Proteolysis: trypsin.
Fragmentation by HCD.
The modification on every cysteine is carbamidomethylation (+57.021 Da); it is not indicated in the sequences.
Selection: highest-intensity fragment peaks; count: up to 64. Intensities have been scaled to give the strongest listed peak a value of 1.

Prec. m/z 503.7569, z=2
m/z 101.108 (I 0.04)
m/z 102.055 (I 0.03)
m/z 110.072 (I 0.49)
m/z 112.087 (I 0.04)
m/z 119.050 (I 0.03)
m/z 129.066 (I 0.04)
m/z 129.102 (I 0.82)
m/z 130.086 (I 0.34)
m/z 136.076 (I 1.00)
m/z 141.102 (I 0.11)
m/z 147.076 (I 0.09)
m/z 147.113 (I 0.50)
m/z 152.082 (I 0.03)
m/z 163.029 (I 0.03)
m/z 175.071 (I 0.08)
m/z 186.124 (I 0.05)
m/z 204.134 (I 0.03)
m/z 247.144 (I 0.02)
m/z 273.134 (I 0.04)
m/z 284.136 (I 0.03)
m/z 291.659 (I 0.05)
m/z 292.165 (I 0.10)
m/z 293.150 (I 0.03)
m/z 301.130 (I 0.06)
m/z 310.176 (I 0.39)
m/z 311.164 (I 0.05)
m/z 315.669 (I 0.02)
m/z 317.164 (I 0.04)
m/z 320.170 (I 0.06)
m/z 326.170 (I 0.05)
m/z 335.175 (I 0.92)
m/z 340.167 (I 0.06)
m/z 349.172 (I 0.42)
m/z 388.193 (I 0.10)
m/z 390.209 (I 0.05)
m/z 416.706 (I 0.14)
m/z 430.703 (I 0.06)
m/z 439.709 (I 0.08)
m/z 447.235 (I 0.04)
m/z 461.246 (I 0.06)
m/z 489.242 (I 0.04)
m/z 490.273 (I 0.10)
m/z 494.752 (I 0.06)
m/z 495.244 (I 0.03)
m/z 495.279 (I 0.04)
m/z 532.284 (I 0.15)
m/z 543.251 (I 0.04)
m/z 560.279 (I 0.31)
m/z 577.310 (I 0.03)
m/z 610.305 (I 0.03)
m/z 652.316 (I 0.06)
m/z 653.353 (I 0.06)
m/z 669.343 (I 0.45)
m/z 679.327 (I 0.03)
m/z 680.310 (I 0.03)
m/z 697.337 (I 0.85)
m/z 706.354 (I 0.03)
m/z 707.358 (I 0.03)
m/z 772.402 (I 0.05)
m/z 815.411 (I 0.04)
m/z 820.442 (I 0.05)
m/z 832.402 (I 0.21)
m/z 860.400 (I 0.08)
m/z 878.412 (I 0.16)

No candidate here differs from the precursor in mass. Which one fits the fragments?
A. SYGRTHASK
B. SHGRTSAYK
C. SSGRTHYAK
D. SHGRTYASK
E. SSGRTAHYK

E, i.e. SSGRTAHYK. Ion matches (b and y): 3 for A, 6 for B, 6 for C, 3 for D and 11 for E.

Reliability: 99%
Marked peaks: 147.113 y1; 310.176 y2; 447.235 y3; 175.071 b2; 388.193 b4; 489.242 b5; 560.279 b6; 697.337 b7; 349.172 b7²⁺; 860.400 b8; 430.703 b8²⁺; 129.102 y1-H2O; 130.086 y1-NH3; 292.165 y2-H2O; 293.150 y2-NH3; 815.411 y7-NH3; 543.251 b6-NH3; 679.327 b7-H2O; 680.310 b7-NH3; 340.167 b7-H2O²⁺; 147.076 a2; 461.246 a5; 532.284 a6; 669.343 a7; 832.402 a8; 494.752 parent-H2O²⁺; 495.244 parent-NH3²⁺; 273.134 internal HY-CO; 301.130 internal HY; 101.108 imm(K); 110.072 imm(H); 112.087 imm(R-NH3); 136.076 imm(Y)